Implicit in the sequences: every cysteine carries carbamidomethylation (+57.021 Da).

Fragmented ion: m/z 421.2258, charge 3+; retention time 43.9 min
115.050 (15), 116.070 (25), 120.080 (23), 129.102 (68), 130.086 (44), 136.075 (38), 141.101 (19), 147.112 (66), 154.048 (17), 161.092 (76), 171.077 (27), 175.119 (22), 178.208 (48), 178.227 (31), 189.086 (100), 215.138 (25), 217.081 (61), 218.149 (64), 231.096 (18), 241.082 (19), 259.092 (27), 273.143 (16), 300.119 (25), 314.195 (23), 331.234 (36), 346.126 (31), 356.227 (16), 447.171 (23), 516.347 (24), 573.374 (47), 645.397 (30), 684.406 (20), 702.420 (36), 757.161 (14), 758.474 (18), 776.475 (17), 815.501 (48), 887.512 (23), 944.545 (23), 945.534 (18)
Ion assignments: y(1)+ at 147.112; y(2)+ at 218.149; y(3)+ at 331.234; y(4)+ at 573.374; y(5)+ at 702.420; y(6)+ at 815.501; y(7)+ at 944.545; b(2)+ at 189.086; b(4)+ at 447.171; y(1)-H2O+ at 129.102; y(1)-NH3+ at 130.086; y(5)-H2O+ at 684.406; b(2)-H2O+ at 171.077; b(3)-H2O+ at 300.119; a(2)+ at 161.092; internal SE at 217.081; internal EE-CO at 231.096; internal EE-H2O at 241.082; internal EE at 259.092; internal SEE at 346.126; internal K[GG]L at 356.227
Top hit: TSEEIEK[GG]LAK - near certain, 99%
Mods: a diglycine remnant of ubiquitin on K7
Formula: C53H92N14O21
Monoisotopic mass: 1260.6561 Da
Error: -0.5 ppm
Intensity explained: 66%
Bond coverage: 8 of 9
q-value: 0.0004
Stretches of unproven order: T1-S2

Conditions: The analysed material came from Homo sapiens. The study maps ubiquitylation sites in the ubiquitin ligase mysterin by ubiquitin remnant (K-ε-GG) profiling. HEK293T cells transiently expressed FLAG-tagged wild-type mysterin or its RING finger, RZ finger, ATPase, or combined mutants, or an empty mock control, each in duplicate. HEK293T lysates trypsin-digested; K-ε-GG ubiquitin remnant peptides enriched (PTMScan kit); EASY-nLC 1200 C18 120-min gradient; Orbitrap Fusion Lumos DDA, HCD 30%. The protease here was trypsin. The mass spectrometer used was Orbitrap Fusion Lumos, with HCD as the fragmentation method.